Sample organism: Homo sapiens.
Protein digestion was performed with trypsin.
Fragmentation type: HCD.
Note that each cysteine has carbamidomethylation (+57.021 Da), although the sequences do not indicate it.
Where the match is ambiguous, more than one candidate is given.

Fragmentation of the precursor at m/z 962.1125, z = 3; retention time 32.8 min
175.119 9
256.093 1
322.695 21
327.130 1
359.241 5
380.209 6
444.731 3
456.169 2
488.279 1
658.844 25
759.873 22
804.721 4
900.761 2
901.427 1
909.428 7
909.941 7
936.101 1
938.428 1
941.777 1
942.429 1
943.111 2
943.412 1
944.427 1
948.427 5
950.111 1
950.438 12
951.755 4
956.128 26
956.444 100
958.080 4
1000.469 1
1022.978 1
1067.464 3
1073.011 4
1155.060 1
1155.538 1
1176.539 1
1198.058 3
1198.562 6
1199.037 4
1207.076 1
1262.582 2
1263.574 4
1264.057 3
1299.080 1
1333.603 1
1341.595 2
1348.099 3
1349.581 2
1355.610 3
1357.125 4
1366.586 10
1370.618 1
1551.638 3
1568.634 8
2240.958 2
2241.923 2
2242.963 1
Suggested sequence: QGSAESYTSRPSDSDVSLEEDREALR
ID confidence: probable, 90%
Formula: C116H186N36O50
Monoisotopic mass: 2883.3119 Da
Bonds covered: 9 of 25
From protein: Voltage-dependent L-type calcium channel subunit beta-1 (CACNB1, Q02641)
Protein's organism: Homo sapiens
Neutral mass: 2883.316 Da
Order taken from the database: Q1-R10, P11-D13, S14-D15, V16-E19, A24-L25
Interpreted peaks:
m/z 175.12: y1
m/z 256.09: b3-NH3
m/z 322.70: y5++
m/z 327.13: b4-NH3
m/z 359.24: y3
m/z 380.21: y6++
m/z 444.73: y7++
m/z 456.17: b5-NH3
m/z 488.28: y4
m/z 658.84: y11++
m/z 759.87: y13++
m/z 909.43: y16++
m/z 956.44: precursor-NH3+++
m/z 1000.47: y8-NH3
m/z 1073.01: y19-NH3++
m/z 1198.06: y21-NH3++
m/z 1198.56: y21-NH3++ isotope
m/z 1199.04: b22++
m/z 1262.58: y22-NH3++
m/z 1355.61: b25++
m/z 1366.59: b13
m/z 1568.63: b15
m/z 2240.96: b21